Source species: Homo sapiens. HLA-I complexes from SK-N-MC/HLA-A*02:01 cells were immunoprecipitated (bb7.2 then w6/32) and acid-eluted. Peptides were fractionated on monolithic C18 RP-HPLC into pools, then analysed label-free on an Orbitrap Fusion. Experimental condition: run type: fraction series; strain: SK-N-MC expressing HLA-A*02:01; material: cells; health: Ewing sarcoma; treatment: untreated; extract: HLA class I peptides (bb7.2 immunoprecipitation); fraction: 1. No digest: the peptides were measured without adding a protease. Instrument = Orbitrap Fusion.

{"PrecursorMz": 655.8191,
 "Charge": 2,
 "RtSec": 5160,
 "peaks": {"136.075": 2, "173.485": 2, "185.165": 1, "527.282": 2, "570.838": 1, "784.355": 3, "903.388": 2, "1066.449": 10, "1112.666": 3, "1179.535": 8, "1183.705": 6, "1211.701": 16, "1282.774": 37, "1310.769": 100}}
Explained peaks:
136.08 Imm-Y
527.28 b5
784.36 y6
903.39 b8
1066.45 b9
1179.54 b10
Assignment: ALQDVNDM(ox)YLL
Reliability: 0.90
Not ruled out: n/a
Modified residues: oxidation on M8; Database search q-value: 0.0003; Species: Homo sapiens; Stretches of unproven order: A1-V5, N6-M8